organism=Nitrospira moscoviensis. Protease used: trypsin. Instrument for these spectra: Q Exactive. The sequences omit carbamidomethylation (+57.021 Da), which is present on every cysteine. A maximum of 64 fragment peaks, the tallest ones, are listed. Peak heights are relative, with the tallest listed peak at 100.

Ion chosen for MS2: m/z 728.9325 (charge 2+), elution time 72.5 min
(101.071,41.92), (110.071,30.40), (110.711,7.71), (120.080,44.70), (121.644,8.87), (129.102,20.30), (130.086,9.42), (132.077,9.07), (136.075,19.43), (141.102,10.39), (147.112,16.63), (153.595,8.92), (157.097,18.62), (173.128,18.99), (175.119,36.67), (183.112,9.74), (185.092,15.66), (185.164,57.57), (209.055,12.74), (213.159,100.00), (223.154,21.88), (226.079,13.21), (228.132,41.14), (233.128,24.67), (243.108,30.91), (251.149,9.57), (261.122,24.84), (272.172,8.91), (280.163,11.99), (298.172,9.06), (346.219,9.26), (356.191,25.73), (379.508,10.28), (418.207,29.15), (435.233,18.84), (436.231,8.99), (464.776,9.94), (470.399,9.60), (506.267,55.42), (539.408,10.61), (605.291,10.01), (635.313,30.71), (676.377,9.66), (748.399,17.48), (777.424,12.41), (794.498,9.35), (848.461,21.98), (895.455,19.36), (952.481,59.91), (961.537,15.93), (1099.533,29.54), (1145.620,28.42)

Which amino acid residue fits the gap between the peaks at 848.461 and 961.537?
The step is 113.076; leucine or isoleucine (L/I) has residue mass 113.084 and matches it.

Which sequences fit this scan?
1. LVVPSIATSLTVEK, probability 0.99

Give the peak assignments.
b2 213.16, a2 185.16, y11 1145.62, y8 848.46, y1-H2O 129.10, y1 147.11, y9 961.54, y7 777.42, internal PSI-H2O 280.16, y6 676.38, y1-NH3 130.09, internal PSI 298.17
Likely interfering peptide: INQFGFIEAPYR, charge 2, m/z 727.87; its peaks: b2 228.13, b3 356.19, y4 506.27, y7 895.46, y8 952.48